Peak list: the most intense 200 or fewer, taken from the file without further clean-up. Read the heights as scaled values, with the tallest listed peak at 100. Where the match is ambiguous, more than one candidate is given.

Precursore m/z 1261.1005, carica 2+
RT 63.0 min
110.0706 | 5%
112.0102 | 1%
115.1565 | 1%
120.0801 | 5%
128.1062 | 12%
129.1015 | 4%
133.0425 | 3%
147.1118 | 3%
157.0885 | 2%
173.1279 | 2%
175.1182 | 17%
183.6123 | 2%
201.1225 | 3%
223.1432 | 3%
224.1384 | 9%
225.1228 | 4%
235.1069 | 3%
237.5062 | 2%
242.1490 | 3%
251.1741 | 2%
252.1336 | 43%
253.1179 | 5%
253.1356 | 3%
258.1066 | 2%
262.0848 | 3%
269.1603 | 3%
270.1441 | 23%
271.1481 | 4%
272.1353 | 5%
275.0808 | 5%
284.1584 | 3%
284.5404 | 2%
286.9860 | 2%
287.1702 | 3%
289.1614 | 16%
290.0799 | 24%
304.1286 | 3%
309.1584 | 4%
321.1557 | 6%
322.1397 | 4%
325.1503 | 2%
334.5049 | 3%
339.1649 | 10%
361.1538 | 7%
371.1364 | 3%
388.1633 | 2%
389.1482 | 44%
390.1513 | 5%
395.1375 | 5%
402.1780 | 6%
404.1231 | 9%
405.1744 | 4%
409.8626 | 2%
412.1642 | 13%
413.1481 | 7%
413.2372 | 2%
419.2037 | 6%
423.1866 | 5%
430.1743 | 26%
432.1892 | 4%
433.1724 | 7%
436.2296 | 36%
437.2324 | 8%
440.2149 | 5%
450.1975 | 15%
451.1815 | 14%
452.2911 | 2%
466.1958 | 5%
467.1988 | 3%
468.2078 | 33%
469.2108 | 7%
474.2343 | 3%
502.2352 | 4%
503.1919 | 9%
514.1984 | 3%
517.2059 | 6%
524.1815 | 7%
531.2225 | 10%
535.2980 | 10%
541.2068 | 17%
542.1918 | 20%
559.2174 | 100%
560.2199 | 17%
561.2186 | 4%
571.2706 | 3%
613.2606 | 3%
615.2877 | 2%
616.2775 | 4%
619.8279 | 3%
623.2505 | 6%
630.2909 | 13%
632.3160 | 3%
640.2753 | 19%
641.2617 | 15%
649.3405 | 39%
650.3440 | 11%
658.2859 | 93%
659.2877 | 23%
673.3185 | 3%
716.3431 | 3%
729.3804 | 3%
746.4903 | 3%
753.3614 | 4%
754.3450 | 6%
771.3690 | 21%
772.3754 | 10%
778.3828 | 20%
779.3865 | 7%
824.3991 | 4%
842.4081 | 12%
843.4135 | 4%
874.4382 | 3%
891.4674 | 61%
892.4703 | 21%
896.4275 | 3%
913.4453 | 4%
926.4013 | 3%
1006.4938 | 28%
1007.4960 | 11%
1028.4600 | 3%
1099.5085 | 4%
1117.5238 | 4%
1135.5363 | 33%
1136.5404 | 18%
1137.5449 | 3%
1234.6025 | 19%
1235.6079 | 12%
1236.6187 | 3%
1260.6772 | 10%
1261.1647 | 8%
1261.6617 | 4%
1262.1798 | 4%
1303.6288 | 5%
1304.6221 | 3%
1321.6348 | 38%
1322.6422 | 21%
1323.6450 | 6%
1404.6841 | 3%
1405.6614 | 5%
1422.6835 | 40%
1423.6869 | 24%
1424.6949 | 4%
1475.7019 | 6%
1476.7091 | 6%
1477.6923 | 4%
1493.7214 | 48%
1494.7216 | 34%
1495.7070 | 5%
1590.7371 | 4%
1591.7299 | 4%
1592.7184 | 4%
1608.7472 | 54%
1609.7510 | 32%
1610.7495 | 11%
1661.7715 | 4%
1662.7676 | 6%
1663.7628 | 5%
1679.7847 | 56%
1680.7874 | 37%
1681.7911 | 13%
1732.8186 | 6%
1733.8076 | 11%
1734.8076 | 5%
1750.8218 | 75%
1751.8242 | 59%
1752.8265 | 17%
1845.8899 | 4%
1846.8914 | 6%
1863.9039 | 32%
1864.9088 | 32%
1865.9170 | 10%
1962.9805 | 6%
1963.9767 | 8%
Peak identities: no ion series assigned
Top candidate: unassigned
Neutral mass: 2520.186 Da

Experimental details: Source organism: Prevotella intermedia ATCC 25611 = DSM 20706. Experimental condition: strain: ATCC 25611; medium: brain-heart infusion and tryptic soy broth with hemin, vitamin K and cysteine; time: 24 h growth. Proteins were digested with trypsin. The instrument was Orbitrap Fusion Lumos.